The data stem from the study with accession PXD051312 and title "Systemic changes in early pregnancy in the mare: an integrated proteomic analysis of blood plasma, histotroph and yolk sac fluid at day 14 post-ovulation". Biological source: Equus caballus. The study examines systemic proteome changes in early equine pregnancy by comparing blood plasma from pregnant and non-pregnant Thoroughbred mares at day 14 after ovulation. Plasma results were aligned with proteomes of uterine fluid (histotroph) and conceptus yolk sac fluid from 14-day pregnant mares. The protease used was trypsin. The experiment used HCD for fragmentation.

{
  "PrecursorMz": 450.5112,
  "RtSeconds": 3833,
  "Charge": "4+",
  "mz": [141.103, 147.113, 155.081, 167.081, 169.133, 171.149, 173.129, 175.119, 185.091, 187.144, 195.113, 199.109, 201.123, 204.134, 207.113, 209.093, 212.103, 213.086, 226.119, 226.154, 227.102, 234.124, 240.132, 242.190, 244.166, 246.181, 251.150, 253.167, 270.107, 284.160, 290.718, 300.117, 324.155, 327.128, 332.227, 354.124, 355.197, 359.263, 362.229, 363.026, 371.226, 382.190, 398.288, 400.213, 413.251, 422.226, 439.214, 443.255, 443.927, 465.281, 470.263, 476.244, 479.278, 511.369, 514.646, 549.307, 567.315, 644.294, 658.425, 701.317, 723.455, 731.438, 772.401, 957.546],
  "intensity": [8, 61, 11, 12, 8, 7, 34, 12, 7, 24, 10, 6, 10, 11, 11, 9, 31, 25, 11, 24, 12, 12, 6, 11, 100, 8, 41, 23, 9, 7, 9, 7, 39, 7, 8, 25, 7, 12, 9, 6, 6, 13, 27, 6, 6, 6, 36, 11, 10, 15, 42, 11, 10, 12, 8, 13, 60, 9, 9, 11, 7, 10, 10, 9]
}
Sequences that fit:
1. LRKLPDSFFKPPEPK | 0.99
Modifications: none; Calculated mass: 1798.0141 Da; Error: +0.9 ppm; Intensity explained: 45%; Bond coverage: 8 of 14; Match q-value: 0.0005; Species: Equus caballus; Measured neutral mass: 1798.016 Da
Peak annotations:
ion	m/z
y2	244.166
y1	147.113
y5	567.315
y4	470.263
int. PPE	324.155
b3	398.288
y2-H2O	226.154
b2-NH3	253.167
y5-H2O	549.307
b4	511.369
b11 3+	443.927
b8 2+	479.278
b8	957.546
b6 2+	362.229
b6	723.455
int. PDS	300.117
y3-H2O	355.197
y5 2+	284.160